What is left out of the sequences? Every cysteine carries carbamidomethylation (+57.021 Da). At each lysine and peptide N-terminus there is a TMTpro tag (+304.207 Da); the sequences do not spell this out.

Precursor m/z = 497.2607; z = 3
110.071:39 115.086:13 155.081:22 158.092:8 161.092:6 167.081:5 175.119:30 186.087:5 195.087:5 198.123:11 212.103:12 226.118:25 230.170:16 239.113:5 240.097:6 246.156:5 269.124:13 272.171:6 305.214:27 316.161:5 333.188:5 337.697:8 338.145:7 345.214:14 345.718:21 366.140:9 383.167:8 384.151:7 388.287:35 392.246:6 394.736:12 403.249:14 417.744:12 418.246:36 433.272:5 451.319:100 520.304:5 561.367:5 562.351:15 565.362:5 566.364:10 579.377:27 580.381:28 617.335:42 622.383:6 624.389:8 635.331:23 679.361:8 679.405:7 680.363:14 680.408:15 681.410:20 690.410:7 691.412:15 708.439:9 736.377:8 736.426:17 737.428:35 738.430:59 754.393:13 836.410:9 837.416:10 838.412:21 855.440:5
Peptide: SAGDTHGQVGTR
Match probability: 0.99
Formula: C54[13C]7H101N19[15N]2O22 | Share of listed intensity explained: 23% | Cleavages seen: 7 of 11 | Organism: Mus musculus | Order not shown by the fragments: A2-G3, G7-V9, G10-T11
Peaks accounted for: {"y6": 617.335, "immonium H": 110.071, "y1": 175.119, "tag ion": 305.214, "b4": 635.331, "y8-NH3": 838.412, "y7": 754.393, "y1-NH3": 158.092, "b5": 736.377, "b1": 392.246, "b3": 520.304, "y3": 333.188, "y8": 855.440, "y3-NH3": 316.161}

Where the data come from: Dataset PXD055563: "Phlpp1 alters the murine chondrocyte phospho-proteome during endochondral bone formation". Organism(s): Mus musculus. The sample: material: chondrocytes; extract: total protein (unenriched); fraction: 02. The sample was digested using trypsin. Acquisition instrument: Orbitrap Fusion Lumos.